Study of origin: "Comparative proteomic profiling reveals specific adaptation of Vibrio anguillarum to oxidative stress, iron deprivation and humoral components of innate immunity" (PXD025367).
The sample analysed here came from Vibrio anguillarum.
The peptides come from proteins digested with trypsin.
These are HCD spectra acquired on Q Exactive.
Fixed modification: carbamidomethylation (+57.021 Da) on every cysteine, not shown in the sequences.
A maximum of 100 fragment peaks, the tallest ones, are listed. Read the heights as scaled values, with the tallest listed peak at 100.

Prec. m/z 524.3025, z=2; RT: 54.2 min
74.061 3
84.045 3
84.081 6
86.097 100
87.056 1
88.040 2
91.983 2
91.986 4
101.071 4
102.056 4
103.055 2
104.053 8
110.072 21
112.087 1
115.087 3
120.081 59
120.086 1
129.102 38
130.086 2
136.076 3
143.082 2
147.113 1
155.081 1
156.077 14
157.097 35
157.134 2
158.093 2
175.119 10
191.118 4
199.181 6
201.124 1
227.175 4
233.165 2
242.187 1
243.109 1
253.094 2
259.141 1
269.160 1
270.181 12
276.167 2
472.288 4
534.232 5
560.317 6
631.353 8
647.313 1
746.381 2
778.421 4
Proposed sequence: (carb)-LLFAGNLTR
Posterior probability: 90%
Formula: C47H78N14O13 | Mass error: +3.0 ppm | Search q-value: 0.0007 | Observed mass: 1046.590 Da
Peak assignments: 175.12 [y1], 276.17 [y2], 560.32 [y5], 631.35 [y6], 778.42 [y7], 157.10 [b1], 270.18 [b2], 158.09 [y1-17], 259.14 [y2-17], 129.10 [a1], 242.19 [a2], 243.11 [internal AGN], 74.06 [imm. T], 86.10 [imm. L/I], 87.06 [imm. N], 112.09 [imm. R-17], 120.08 [imm. F]